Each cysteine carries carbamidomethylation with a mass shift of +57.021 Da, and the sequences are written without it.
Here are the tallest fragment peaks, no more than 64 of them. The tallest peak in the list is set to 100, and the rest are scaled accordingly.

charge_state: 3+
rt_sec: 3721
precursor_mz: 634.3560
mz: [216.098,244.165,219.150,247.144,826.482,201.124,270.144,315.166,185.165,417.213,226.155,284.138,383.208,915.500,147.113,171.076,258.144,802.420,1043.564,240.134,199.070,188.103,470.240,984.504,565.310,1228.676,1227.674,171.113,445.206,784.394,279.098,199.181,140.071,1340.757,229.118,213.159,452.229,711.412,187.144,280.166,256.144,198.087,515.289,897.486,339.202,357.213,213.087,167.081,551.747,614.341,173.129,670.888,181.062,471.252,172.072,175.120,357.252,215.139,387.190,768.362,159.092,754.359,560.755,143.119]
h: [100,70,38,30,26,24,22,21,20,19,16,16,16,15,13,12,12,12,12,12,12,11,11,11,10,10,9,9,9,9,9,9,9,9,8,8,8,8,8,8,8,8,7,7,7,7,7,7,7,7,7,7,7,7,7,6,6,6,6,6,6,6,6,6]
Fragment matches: 216.098 (b2+); 244.165 (y2+); 826.482 (y7+); 315.166 (b3+); 226.155 (y2-H2O+); 383.208 (PWV internal); 147.113 (y1+); 258.144 (IGS internal); 240.134 (IGS-H2O internal); 199.070 (b2-NH3+); 188.103 (a2+); 470.240 (PWVS internal); 1228.676 (y11+ isotope); 1227.674 (y11+); 445.206 (b4-NH3+); 1340.757 (y12+); 711.412 (y6-H2O+); 198.087 (b2-H2O+); 357.213 (VIGS internal); 614.341 (y11++); 670.888 (y12++); 357.252 (y3+); 387.190 (IGSE internal); 159.092 (imm W)
Assignment: TNVFVIGSEKPWVSLPK - 0.99
Modified residues: none | Calculated monoisotopic mass: 1900.0458 Da | Intensity explained: 48% | Backbone bonds with an ion: 8 of 16 | Protein match: 40S ribosomal protein S4 (MMYC01_200788, A0A175WHN2) | Organism: Madurella mycetomatis

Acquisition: Material from Madurella mycetomatis was analysed. Digestion protease: trypsin. MS instrument: Q Exactive | fragmentation: HCD.